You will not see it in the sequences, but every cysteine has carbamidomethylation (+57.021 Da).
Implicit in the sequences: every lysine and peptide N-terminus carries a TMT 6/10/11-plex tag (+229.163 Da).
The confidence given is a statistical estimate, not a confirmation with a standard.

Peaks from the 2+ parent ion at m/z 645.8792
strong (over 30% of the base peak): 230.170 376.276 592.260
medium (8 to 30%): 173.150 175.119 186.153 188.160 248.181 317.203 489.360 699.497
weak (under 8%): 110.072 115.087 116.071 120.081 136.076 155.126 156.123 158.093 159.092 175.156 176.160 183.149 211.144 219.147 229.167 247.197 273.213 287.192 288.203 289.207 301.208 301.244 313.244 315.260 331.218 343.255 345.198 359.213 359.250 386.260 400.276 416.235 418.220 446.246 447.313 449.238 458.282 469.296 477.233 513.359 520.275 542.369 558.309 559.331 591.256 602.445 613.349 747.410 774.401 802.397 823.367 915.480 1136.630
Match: SCDPIIK [near certain]
Mods: only the fixed ones; Calculated monoisotopic mass: 1289.7419 Da; Mass error: +1.5 ppm; Matched intensity: 58%; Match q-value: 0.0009; From protein: Large ribosomal subunit protein uL22c (rpl22, Q4G360); Residues: 51-57; Observed mass: 1289.744 Da
Ion assignments:
| m/z | ion |
|---|---|
| 376.276 | y1 |
| 489.360 | y2 |
| 602.445 | y3 |
| 699.497 | y4 |
| 317.203 | b1 |
| 477.233 | b2 |
| 592.260 | b3 |
| 802.397 | b5 |
| 915.480 | b6 |
| 359.250 | y1-NH3 |
| 289.207 | a1 |
| 449.238 | a2 |
| 774.401 | a5 |
| 230.170 | whole tag |

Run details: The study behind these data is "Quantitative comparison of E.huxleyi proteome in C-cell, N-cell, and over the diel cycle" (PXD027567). Biological source: Emiliania huxleyi. Proteins were digested with trypsin. For these measurements the instrument was Q Exactive HF and fragmentation was done by HCD.